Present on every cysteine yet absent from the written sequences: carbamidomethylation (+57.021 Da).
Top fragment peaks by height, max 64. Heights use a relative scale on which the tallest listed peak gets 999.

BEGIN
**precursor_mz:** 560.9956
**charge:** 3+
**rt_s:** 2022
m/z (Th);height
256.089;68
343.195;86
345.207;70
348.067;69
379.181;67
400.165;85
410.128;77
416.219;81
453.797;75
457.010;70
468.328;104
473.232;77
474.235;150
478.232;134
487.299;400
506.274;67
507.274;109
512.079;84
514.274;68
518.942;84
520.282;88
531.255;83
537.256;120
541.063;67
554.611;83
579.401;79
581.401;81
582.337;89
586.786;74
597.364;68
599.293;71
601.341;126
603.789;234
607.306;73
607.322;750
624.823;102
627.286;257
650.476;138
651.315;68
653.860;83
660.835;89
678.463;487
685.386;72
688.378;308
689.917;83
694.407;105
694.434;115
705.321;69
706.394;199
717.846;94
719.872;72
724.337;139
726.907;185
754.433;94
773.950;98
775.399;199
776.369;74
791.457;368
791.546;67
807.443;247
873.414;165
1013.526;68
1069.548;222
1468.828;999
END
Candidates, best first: {"VLVRPIIDSSNQLAR": "99%"}
Modifications: none
Calculated monoisotopic mass: 1679.9683 Da
Share of listed intensity explained: 45%
Bond coverage: 10 of 14
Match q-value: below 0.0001
Protein match: TonB-dependent receptor (CCNA_00573, A0A0H3C423)
Protein's organism: Caulobacter vibrioides
Order not shown by the fragments: P5-I6, Q12-R15
Fragment assignments: 453.80 -> b(8) 2+; 468.33 -> b(4); 487.30 -> y(4); 601.34 -> y(5); 607.32 -> y(11) 2+; 650.48 -> a(6); 678.46 -> b(6); 685.39 -> y(12) 2+; 688.38 -> y(6); 775.40 -> y(7); 791.46 -> y(14) 2+; 791.55 -> b(7); 873.41 -> y(8)-NH3; 1468.83 -> y(13)

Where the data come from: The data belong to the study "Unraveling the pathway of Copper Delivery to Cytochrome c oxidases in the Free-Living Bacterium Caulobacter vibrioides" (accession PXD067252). Organism: Caulobacter vibrioides NA1000. Sample conditions: strain: NA1000; material: whole cells. Enzyme used for proteolysis: trypsin. The experiment used timsTOF Pro as its mass spectrometer.